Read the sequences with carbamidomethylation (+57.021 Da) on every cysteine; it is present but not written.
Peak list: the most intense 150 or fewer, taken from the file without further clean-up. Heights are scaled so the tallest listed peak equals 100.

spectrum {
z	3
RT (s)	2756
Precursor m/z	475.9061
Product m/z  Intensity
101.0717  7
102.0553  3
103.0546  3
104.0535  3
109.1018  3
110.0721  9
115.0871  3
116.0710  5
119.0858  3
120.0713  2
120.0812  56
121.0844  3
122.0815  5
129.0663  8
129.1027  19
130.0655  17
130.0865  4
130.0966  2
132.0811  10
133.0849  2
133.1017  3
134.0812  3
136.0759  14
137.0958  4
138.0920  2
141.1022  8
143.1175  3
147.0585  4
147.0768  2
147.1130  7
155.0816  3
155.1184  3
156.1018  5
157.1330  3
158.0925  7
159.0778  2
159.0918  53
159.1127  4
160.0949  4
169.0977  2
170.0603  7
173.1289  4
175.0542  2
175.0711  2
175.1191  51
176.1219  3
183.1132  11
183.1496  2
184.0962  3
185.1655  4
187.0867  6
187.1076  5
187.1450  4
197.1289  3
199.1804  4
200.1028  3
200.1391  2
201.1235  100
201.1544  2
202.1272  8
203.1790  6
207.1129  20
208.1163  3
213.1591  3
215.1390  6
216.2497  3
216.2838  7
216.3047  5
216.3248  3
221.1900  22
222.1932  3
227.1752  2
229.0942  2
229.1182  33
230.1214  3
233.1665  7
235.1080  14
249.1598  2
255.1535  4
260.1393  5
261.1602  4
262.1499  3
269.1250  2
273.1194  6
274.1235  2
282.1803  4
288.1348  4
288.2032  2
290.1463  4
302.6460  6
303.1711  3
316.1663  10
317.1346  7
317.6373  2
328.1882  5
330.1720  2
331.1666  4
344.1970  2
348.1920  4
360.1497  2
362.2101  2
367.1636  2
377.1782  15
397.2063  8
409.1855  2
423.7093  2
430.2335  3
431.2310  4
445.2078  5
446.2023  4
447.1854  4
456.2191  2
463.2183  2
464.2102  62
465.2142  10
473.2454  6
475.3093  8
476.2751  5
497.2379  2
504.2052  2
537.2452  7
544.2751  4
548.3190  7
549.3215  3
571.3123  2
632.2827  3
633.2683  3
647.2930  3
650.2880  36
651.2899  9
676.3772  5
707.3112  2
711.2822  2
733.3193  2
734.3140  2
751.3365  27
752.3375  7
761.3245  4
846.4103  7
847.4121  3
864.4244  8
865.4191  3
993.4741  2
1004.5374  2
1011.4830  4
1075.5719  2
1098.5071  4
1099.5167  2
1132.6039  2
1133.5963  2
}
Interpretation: DLVSFLTWSSDR
Confidence: 99%
Modifications: none; Molecular formula: C64H96N16O21; Precursor mass error: +2.0 ppm; Measured neutral mass: 1424.696 Da
Peak assignments: 175.1191 y1 | 290.1463 y2 | 377.1782 y3 | 464.2102 y4 | 650.2880 y5 | 751.3365 y6 | 864.4244 y7 | 1011.4830 y8 | 229.1182 b2 | 328.1882 b3 | 158.0925 y1-NH3 | 273.1194 y2-NH3 | 360.1497 y3-NH3 | 446.2023 y4-H2O | 447.1854 y4-NH3 | 632.2827 y5-H2O | 633.2683 y5-NH3 | 317.1346 y5-NH3++ | 367.1636 y6-H2O++ | 846.4103 y7-H2O | 423.7093 y7-H2O++ | 993.4741 y8-H2O | 397.2063 b4-H2O | 544.2751 b5-H2O | 201.1235 a2 | 147.0768 internal SS-CO | 159.1127 internal VS-CO | 169.0977 internal VS-H2O | 175.0711 internal SS | 185.1655 internal LV-CO | 187.1076 internal VS | 187.1450 internal LT-CO | 197.1289 internal LT-H2O | 207.1129 internal SF-CO | 213.1591 internal LV | 215.1390 internal LT | 233.1665 internal FL-CO | 235.1080 internal SF | 260.1393 internal TW-CO | 261.1602 internal FL | 288.1348 internal TW | 344.1970 internal FLT-H2O | 348.1920 internal SFL | 362.2101 internal FLT | 120.0812 immonium F | 159.0918 immonium W | 121.0844 immonium F iso1 | 160.0949 immonium W iso1 | 176.1219 y1 iso1 | 202.1272 a2 iso1 | 208.1163 internal SF-CO iso1 | 230.1214 b2 iso1 | 274.1235 y2-NH3 iso1 | 317.6373 y5-NH3++ iso1 | 465.2142 y4 iso1 | 651.2899 y5 iso1 | 752.3375 y6 iso1 | 847.4121 y7-H2O iso1

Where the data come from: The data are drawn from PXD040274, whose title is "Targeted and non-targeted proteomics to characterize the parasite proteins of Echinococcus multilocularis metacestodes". This sample is of Echinococcus multilocularis origin. Sample conditions: material: metacestode vesicle tissue; method: nanoLC C18, Q Exactive, data-dependent label-free. The digestion used trypsin. Note that fragmentation was by HCD.